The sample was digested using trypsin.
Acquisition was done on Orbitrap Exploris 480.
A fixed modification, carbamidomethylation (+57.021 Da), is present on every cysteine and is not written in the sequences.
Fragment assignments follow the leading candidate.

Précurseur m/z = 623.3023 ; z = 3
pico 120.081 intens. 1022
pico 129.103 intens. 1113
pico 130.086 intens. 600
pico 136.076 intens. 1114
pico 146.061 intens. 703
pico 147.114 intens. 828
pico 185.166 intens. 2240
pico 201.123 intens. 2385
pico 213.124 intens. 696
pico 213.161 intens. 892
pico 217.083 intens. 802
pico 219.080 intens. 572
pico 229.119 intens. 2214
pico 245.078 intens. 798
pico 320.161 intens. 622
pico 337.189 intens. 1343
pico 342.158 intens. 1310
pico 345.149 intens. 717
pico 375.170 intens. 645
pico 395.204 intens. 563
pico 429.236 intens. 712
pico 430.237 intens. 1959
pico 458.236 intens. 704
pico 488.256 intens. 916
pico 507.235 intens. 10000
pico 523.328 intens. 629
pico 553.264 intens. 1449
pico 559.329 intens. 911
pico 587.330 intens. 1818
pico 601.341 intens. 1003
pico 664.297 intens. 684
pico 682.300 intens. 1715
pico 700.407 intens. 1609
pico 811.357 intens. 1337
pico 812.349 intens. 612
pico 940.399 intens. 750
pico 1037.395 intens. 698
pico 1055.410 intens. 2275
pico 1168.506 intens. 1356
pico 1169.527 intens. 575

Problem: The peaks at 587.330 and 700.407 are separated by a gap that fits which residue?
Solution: Difference 113.077, in line with leucine or isoleucine (L/I) (residue mass 113.084).

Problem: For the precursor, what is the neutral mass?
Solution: Taking the proton mass 1.00728 off the m/z and then multiplying by 3 gives 1866.885 Da.

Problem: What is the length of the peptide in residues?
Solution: 16 residues long.

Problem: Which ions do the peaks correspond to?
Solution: 129.103 y(1)-H2O, 130.086 y(1)-NH3, 147.114 y(1), 185.166 a(2), 213.161 b(2), 320.161 y(2)-NH3, 337.189 y(2), 375.170 internal-GVM(ox)A, 523.328 b(6)-CH4SO, 553.264 y(4), 559.329 a(6), 587.330 b(6), 664.297 y(5)-H2O, 682.300 y(5), 700.407 b(7), 811.357 y(6), 940.399 y(7), 1037.395 y(8)-H2O, 1055.410 y(8), 1168.506 y(9)

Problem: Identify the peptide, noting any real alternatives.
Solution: VLGVM(ox)ALLDEEETDW(kyn)K - probable, 90%

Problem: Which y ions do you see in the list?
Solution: y1, y2, y4, y5, y6, y7, y8 and y9.

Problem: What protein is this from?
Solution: inorganic diphosphatase (AO090005001437, Q2UQ06, Aspergillus oryzae), residues 46 to 61.

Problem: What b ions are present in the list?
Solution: b2, b6 and b7.

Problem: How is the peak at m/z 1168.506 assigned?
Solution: m/z 1168.506 is due to y(9), that is, the last 9 residues (LDEEETDWK), charge 1+.